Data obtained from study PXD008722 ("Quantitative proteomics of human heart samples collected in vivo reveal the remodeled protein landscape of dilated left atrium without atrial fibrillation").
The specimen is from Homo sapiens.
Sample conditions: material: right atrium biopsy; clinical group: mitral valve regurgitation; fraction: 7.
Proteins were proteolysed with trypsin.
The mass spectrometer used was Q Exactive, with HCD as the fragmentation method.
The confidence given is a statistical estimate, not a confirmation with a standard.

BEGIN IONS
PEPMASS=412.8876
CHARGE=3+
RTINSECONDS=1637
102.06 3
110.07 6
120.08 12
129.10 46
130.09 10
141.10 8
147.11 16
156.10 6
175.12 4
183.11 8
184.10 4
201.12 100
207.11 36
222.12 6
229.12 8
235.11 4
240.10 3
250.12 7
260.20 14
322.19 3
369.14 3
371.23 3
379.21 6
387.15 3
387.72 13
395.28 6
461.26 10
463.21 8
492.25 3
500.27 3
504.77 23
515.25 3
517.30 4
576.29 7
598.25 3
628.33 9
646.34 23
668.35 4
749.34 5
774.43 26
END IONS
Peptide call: DLSFKEQELK (very strong)
Mods: none | Explained intensity: 81% | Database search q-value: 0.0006 | Protein match: Mitogen-activated protein kinase kinase kinase 20 (MAP3K20, Q9NYL2) | Species: Homo sapiens | Measured neutral mass: 1235.641 Da | Stretches of unproven order: D1-L2, Q7-E8
Peak identities:
102.06  imm(E)
120.08  imm(F)
129.10  y1-H2O
130.09  y1-NH3
147.11  y1
201.12  a2
207.11  internal SF-CO
229.12  b2
235.11  internal SF
260.20  y2
369.14  internal EQE-H2O
371.23  y3-H2O
379.21  y6-NH3^2+
387.15  internal EQE
387.72  y6^2+
461.26  y7^2+
492.25  internal SFKE
500.27  y4-NH3
504.77  y8^2+
515.25  internal KEQE
517.30  y4
628.33  y5-H2O
646.34  y5
774.43  y6